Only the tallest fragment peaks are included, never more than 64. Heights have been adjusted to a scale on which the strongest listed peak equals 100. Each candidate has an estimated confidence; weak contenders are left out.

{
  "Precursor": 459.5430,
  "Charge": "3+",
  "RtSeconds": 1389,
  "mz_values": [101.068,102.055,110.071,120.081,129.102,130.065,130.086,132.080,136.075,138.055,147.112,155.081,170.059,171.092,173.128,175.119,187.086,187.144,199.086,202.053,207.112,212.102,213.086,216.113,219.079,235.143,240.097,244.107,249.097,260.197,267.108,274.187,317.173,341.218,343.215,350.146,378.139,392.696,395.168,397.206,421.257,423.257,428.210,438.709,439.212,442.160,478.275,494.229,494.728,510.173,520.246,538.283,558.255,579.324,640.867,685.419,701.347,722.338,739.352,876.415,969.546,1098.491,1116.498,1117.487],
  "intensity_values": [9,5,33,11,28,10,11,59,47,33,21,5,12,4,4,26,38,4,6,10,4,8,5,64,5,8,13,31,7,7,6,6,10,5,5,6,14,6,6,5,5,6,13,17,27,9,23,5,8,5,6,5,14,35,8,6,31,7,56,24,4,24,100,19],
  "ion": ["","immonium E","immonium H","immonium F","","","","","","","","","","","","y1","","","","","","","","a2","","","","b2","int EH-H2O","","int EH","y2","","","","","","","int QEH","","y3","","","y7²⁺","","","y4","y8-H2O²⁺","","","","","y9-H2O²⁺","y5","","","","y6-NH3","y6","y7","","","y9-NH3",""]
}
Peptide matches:
- GWQEHC[Carbamidomethyl]TGFVR, probability 0.99
Monoisotopic mass: 1375.6092 Da
Matched intensity: 46%
Bond coverage: 8 of 10
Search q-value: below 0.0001
Protein's organism: Sordaria macrospora
Observed mass: 1375.607 Da
Residues whose order the peaks leave open: G1-W2, Q3-E4

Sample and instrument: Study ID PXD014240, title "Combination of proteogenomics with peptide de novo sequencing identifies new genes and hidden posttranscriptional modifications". In terms of species, the sample is from Sordaria macrospora. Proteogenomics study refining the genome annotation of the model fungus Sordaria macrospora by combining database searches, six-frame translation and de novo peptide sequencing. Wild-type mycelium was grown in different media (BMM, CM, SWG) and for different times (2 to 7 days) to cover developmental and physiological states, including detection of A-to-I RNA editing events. The peptides result from digestion with trypsin.